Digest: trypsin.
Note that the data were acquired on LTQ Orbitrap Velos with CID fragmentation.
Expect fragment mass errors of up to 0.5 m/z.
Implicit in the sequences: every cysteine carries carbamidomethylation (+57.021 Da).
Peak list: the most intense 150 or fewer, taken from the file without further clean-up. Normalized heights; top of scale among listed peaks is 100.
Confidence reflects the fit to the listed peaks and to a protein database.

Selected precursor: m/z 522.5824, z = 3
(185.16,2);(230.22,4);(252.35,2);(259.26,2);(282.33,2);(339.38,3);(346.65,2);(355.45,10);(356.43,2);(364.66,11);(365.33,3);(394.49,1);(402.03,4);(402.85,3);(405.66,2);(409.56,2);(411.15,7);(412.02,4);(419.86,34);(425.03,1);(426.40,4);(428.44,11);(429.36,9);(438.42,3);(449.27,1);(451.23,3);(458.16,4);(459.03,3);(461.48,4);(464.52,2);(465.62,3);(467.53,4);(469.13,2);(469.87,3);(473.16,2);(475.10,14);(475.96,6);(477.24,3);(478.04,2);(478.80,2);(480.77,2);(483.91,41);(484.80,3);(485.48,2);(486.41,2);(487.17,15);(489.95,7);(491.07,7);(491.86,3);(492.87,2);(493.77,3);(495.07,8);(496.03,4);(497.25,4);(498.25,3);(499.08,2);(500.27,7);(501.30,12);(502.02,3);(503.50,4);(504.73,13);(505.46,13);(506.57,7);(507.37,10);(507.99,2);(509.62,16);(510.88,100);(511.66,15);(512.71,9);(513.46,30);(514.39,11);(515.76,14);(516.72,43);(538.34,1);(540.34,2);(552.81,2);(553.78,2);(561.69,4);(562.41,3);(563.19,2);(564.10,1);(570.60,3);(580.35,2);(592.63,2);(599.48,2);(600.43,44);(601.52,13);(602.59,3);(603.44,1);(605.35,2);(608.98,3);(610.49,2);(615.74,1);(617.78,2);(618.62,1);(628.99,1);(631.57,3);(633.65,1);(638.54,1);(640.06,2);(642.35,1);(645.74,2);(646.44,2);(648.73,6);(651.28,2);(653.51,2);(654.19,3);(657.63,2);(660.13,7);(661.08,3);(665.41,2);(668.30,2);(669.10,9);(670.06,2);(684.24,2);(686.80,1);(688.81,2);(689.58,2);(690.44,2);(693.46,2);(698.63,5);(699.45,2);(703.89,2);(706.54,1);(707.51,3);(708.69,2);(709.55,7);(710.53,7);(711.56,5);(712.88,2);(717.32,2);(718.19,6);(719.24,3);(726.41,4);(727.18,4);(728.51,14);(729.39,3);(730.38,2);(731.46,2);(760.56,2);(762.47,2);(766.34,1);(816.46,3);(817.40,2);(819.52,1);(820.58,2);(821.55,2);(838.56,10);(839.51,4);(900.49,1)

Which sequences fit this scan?
NDK[+6.0201]SEEEQSSSSVK[+6.0201] (0.99)

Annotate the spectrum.
y3 at 339.38 | y4 at 426.40 | y5 at 513.46 | y6 at 600.43 | y7 at 728.51 | y7^2+ at 364.66 | y12^2+ at 669.10 | b2 at 230.22 | b5 at 580.35 | b6^2+ at 355.45 | b7 at 838.56 | b7^2+ at 419.86 | b8^2+ at 483.91 | prec-H2O^3+ at 516.72 | y5 isotope at 514.39 | y6 isotope at 601.52 | y7 isotope at 729.39

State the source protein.
Heterogeneous nuclear ribonucleoproteins C1/C2 (HNRNPC, P07910), residues 230 to 243.

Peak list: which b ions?
b2, b5, b6, b7 and b8.

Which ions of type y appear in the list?
y3, y4, y5, y6, y7 and y12.

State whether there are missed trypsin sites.
None.